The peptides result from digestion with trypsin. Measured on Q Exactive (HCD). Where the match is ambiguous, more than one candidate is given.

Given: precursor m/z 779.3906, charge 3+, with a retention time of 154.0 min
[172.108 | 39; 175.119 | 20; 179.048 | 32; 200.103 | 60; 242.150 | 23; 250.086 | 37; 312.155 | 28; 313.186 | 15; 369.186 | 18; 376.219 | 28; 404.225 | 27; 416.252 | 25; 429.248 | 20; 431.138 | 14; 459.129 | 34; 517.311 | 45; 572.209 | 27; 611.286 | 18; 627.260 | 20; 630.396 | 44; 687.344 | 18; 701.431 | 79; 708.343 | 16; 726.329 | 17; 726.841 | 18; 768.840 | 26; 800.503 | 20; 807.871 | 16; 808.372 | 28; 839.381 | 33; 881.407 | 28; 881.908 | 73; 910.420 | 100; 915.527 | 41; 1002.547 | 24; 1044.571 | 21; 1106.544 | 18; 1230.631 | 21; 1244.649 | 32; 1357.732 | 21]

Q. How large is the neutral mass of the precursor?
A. The neutral mass is 2335.150 Da, from (m/z − 1.00728) × 3.

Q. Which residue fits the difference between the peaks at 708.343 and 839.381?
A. The gap is 131.038, which matches methionine (M), residue mass 131.040.

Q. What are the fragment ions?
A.
y1: 175.119
int(IQ): 242.150
int(PVD): 312.155
b3: 369.186
y3: 404.225
int(DAED): 431.138
y4: 517.311
b12(2+): 611.286
int(PVDAED): 627.260
y5: 630.396
y6: 701.431
b7: 708.343
b15(2+): 768.840
y7: 800.503
b8: 839.381
b9: 910.420
y8: 915.527
y9: 1044.571
b11: 1106.544
y11: 1230.631

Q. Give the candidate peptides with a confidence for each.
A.
- RPDPQGGMAPVDAEDVALIQTR (99%)

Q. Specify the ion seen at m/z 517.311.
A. m/z 517.311 represents y4, namely the last 4 residues (IQTR), charge 1+.

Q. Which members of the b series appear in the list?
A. b3, b7, b8, b9, b11, b12 and b15.